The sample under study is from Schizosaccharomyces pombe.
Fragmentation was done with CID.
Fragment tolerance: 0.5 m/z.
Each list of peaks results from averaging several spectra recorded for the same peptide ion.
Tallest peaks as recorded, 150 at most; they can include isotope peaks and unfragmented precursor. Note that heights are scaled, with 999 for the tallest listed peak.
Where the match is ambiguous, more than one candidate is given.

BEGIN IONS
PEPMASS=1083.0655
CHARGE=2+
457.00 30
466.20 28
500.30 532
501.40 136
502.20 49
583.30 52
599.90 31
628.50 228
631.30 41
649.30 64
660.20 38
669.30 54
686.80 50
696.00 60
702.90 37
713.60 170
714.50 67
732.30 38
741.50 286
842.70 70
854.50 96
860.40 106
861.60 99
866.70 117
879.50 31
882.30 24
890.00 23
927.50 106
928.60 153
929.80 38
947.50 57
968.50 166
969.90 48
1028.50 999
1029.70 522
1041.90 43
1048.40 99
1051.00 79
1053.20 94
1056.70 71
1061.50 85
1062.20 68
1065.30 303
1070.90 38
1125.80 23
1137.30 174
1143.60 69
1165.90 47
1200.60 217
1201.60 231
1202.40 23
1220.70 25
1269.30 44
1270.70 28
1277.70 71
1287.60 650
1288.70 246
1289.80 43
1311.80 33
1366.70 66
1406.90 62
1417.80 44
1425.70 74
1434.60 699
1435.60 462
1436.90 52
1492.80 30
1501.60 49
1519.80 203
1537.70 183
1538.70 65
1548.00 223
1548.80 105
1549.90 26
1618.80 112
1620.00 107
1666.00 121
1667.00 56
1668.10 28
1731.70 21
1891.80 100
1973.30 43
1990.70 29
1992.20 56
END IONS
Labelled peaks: 500.30 y4, 628.50 y5, 741.50 y6, 927.50 y8, 1028.50 y9, 1143.60 y10, 1200.60 y11, 1287.60 y12, 1434.60 y13, 1618.80 y15, 866.70 y16(2+), 968.50 y18(2+), 1537.70 b15, 1666.00 b16, 1891.80 b18, 1270.70 y12-NH3, 860.40 b8-H2O, 947.50 b9-H2O, 1220.70 b12-H2O, 1277.70 b13-H2O, 1519.80 b15-H2O, 501.40 y4 M+1, 1029.70 y9 M+1, 1288.70 y12 M+1, 1435.60 y13 M+1, 1538.70 b15 M+1, 1620.00 y15 M+1, 1667.00 b16 M+1
Sequence: TQGFLALFSGDTGEIKPEVR
Reliability: very high, 99%
Mods: none; Molecular formula: C97H153N25O31; Cleavages seen: 13 of 19; Protein: RuvB-like helicase 2 (rvb2, O94692); Position in protein: 248-267